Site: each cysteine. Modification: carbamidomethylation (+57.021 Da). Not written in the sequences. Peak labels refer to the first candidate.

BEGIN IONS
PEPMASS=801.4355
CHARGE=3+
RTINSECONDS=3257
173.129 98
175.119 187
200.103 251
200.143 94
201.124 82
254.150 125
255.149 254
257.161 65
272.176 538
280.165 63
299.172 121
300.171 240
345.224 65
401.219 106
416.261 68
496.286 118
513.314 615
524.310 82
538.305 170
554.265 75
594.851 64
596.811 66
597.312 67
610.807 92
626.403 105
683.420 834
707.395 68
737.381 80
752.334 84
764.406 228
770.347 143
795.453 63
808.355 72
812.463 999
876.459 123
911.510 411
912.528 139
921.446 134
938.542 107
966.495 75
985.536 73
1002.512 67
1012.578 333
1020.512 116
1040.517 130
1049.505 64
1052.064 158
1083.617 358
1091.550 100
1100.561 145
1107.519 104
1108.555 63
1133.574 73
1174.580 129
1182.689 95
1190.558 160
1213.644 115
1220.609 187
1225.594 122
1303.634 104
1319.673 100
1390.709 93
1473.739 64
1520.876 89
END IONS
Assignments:
173.13 int(TV-28)
175.12 y1
201.12 int(TV)
257.16 y5(2+)
272.18 a2
300.17 b2
345.22 y3
401.22 b3
416.26 y4
496.29 y5-17
513.31 y5
554.27 b11(2+)
610.81 b12(2+)
626.40 y6
683.42 y7
737.38 b15-18(2+)
812.46 y8
1012.58 y10
1052.06 y22(2+)
1083.62 y11
1107.52 b11
1182.69 y12
1220.61 b12
1319.67 b13
1390.71 b14
1473.74 b15-18
1520.88 y16
ID: WLTAGESHGPALVATVEGLPAGIR
Posterior probability: 99%
Chemical formula: C108H172N30O32; Monoisotopic mass: 2401.2754 Da; Share of listed intensity explained: 57%; Cleavages seen: 14 of 23; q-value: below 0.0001; From protein: Chorismate synthase (aroC, Q0RF70); Measured neutral mass: 2401.285 Da; Residues the ladder does not order: W1-L2, A4-H8, G9-A11, T15-V16, G22-I23
Probably co-isolated: THLMDATPVTLGQEFGGYAAAVR/3 at m/z 802.40, with y8 764.41, b7 770.35, y10 1040.52, y12 1225.59

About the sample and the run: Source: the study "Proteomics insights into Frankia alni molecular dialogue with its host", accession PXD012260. Origin (species): Frankia alni ACN14a. Sample conditions: strain: ACN14a. Digestion of the proteins employed trypsin. Measurements were performed with Q Exactive as the instrument.